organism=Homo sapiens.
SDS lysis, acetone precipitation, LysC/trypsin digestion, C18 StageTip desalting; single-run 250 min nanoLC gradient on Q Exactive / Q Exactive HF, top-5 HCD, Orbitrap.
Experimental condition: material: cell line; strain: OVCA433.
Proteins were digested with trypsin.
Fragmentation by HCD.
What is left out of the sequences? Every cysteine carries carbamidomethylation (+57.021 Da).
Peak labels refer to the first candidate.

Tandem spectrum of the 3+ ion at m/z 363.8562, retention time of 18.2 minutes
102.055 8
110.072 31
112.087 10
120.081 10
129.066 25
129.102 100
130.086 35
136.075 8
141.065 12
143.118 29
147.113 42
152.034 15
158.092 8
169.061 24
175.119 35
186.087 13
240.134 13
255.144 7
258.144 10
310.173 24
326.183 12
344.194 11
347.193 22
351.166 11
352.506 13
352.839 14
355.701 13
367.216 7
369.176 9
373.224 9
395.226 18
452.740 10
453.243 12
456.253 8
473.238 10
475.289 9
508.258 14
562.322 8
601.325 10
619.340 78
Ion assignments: 147.11 = y1 +K, 347.19 = y3 +AE, 475.29 = y4 +K, 562.32 = y5 +S, 619.34 = y6 +G, 310.17 = y6++, 395.23 = y8++ +GI, 452.74 = y9++ +D, 186.09 = b2 +GQ, 129.10 = y1-H2O, 130.09 = y1-NH3, 258.14 = y2-H2O, 601.33 = y6-H2O, 508.26 = y10-NH3++, 169.06 = b2-NH3, 158.09 = a2, 344.19 = int GSKA, 102.06 = imm E
Sequence: GQDGIGSKAEK
How sure: 99%
Formula: C44H76N14O18; Precursor error: +0.5 ppm; Explained intensity: 59%; Bonds covered: 7 of 10; Species: Homo sapiens; Order taken from the database: G1-Q2, G4-I5, A9-E10